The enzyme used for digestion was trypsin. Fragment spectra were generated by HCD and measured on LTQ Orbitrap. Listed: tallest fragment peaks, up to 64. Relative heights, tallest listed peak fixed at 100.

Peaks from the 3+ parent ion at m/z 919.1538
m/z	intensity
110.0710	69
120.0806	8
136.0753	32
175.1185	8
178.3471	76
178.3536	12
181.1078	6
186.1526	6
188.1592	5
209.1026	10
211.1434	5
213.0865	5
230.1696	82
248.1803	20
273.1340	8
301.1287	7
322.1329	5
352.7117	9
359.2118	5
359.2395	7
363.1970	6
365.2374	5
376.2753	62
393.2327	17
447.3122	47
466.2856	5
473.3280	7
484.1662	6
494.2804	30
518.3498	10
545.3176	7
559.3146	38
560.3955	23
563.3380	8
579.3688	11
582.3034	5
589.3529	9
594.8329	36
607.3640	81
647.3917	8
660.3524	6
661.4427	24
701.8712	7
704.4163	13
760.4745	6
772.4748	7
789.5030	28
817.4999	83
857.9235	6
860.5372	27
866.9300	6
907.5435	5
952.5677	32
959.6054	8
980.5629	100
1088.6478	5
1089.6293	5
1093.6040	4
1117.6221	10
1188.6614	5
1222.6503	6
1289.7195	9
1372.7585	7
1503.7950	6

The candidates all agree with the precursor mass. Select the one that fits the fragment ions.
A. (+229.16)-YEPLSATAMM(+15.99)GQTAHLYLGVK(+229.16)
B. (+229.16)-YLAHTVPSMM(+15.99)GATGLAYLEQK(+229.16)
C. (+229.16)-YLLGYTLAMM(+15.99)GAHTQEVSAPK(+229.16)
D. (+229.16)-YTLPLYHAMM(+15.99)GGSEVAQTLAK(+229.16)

Answer: D
Totals of matched b and y ions: 2 for A, 3 for B, 4 for C and 20 for D.

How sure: very likely
Other contenders: (+229.16)-YTLPLYHAM(+15.99)MGGSEVAQTLAK(+229.16) (long shot)
Marked peaks under the best match: Imm-H 110.0710; Imm-Y 136.0753; int(HA-CO) 181.1078; int(HA) 209.1026; int(LP) 211.1434; intact tag 230.1696; int(YH-CO) 273.1340; int(YH) 301.1287; a1 365.2374; y1 376.2753; b1 393.2327; y2 447.3122; a2 466.2856; b2 494.2804; b7++ 559.3146; y3 560.3955; a3 579.3688; int(PLYHA) 582.3034; b3-H2O 589.3529; b8++ 594.8329; b3 607.3640; b9++ 660.3524; y4 661.4427; b4 704.4163; y5-NH3 772.4748; y5 789.5030; b5 817.4999; y6 860.5372; a6 952.5677; y7 959.6054; b6 980.5629; y8 1088.6478; a7 1089.6293; b7 1117.6221; b8 1188.6614; y11 1289.7195; y12-CH4SO 1372.7585; y13-CH4SO 1503.7950